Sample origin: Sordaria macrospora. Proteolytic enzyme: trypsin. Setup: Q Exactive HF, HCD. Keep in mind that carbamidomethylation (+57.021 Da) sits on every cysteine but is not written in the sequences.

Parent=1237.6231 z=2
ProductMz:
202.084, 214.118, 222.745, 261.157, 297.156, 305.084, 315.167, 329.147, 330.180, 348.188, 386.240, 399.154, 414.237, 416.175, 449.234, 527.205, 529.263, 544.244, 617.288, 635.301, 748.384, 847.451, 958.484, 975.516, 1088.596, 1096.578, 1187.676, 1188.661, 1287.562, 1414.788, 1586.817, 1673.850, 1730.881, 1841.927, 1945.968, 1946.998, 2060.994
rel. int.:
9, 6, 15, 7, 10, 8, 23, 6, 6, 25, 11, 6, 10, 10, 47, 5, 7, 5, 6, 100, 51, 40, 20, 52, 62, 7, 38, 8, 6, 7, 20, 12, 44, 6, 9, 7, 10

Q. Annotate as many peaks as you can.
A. 202.084 int. SN, 214.118 int. NV, 261.157 y2, 297.156 b3-H2O, 315.167 b3, 329.147 int. NVD, 330.180 y3-H2O, 348.188 y3, 386.240 a4, 414.237 b4, 416.175 int. SNVD, 449.234 y4, 529.263 b5, 617.288 y6-H2O, 635.301 y6, 748.384 y7, 847.451 y8, 958.484 y9-NH3, 975.516 y9, 1088.596 y10, 1187.676 y11, 1287.562 b13, 1414.788 y13, 1586.817 y15, 1673.850 y16, 1730.881 y17, 1841.927 y18-NH3, 1945.968 y19, 2060.994 y20

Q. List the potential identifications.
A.
1) ISNVDSQGSGDNIVIQVIGETSNK (99%)

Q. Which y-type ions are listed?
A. y2, y3, y4, y6, y7, y8, y9, y10, y11, y13, y15, y16, y17, y19 and y20.

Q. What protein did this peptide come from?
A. Uncharacterized protein (SMACR_01977, A0A8S8ZPR4), residues 106 to 129.

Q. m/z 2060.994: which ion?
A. At m/z 2060.994: y20, corresponding to the last 20 residues (DSQGSGDNIVIQVIGETSNK), charge 1+.